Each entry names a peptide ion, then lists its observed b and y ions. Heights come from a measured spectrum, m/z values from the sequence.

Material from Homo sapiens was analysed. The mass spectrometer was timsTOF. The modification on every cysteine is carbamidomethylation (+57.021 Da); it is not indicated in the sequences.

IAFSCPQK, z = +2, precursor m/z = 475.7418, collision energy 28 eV
[275.171, 22] y_2
[332.197, 13] b_3
[372.224, 52] y_3
[419.229, 18] b_4
[532.255, 28] y_4
[619.287, 53] y_5
[766.355, 100] y_6
[837.392, 80] y_7

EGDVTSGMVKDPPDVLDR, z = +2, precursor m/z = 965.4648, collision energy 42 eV
[403.230, 100] y_3
[777.308, 31] b_8
[811.431, 44] y_7
[1054.553, 29] y_9
[1119.499, 33] b_11

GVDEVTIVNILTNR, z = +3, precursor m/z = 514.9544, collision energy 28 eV
[272.124, 31] b_3
[289.162, 43] y_2
[390.210, 55] y_3
[401.167, 86] b_4
[500.235, 54] b_5
[503.294, 40] y_4
[601.283, 48] b_6
[616.378, 100] y_5
[714.367, 36] b_7
[730.421, 77] y_6
[813.435, 31] b_8
[829.489, 34] y_7
[942.573, 21] y_8
[1040.562, 29] b_10
[1043.621, 18] y_9
[1142.689, 29] y_10
[1153.646, 20] b_11

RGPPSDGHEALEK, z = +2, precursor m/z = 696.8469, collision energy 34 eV
[276.155, 97] y_2
[389.239, 53] y_3
[460.277, 100] y_4
[589.319, 89] y_5
[667.316, 99] b_7
[783.400, 54] y_7
[933.417, 56] b_9
[1004.454, 73] b_10
[1117.538, 84] b_11
[1246.581, 77] b_12

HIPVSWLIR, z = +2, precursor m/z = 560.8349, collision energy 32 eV
[251.150, 32] b_2
[288.203, 24] y_2
[587.366, 30] y_4
[674.398, 20] y_5
[773.467, 41] y_6
[833.467, 28] b_7
[870.520, 100] y_7
[946.551, 19] b_8
[983.604, 24] y_8

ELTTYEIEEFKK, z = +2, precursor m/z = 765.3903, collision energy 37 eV
[243.134, 81] b_2
[275.208, 69] y_2
[344.182, 66] b_3
[422.276, 100] y_3
[445.229, 17] b_4
[551.319, 46] y_4
[608.293, 66] b_5
[680.361, 32] y_5
[737.335, 75] b_6
[793.445, 87] y_6
[850.419, 29] b_7
[922.488, 86] y_7
[979.462, 59] b_8
[1085.551, 80] y_8
[1108.505, 35] b_9
[1186.599, 32] y_9
[1287.647, 84] y_10

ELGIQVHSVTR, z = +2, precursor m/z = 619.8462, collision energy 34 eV
[243.134, 40] b_2
[276.167, 34] y_2
[300.155, 61] b_3
[375.235, 33] y_3
[413.239, 45] b_4
[462.267, 52] y_4
[541.298, 25] b_5
[599.326, 100] y_5
[640.366, 16] b_6
[698.394, 80] y_6
[777.425, 55] b_7
[826.453, 65] y_7
[864.457, 19] b_8
[939.537, 38] y_8
[996.559, 72] y_9

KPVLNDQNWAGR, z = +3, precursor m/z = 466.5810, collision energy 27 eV
[232.140, 30] y_2
[303.178, 31] y_3
[325.223, 23] b_3
[398.222, 62] b_7(2+)
[423.696, 31] y_7(2+)
[438.307, 100] b_4
[489.257, 20] y_4
[552.350, 35] b_5
[603.300, 53] y_5
[667.377, 37] b_6
[731.358, 38] y_6
[795.436, 31] b_7
[846.385, 33] y_7
[909.479, 20] b_8
[960.428, 17] y_8